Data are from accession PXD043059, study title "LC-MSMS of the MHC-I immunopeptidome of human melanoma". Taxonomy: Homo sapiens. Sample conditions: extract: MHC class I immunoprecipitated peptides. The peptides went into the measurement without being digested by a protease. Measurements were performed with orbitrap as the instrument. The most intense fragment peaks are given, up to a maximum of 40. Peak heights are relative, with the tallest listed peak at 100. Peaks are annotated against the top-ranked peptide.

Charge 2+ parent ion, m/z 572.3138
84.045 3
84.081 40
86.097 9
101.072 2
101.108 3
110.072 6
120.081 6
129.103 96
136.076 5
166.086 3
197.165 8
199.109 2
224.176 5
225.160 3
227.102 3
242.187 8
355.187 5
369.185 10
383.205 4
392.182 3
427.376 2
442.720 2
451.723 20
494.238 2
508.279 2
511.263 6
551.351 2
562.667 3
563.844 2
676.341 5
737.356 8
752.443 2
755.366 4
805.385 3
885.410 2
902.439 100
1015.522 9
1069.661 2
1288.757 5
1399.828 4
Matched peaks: y1 at 166.086; y3 at 392.182; y5 at 676.341; y6 at 805.385; y7 at 902.439; y7^2 at 451.723; y8 at 1015.522; b2 at 242.187; b6 at 752.443; y7-NH3 at 885.410; y7-H2O^2 at 442.720; b2-H2O at 224.176; b2-NH3 at 225.160; a1 at 101.108; internal PE-CO at 199.109; internal PE at 227.102; internal PER at 383.205; internal PERQ at 511.263; internal PERQPE at 737.356; immonium E-H2O at 84.045; immonium K-NH3 at 84.081; immonium L/I at 86.097; immonium Q at 101.072; immonium F at 120.081
Leading candidate: KLPERQPEF (confidence 0.99)
Mods: none
Formula: C52H82N14O15
Intensity explained: 62%
Cleavages seen: 6 of 8
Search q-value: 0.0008
From protein: Centrosomal protein of 120 kDa (CEP120, Q8N960)
Protein positions: 211-219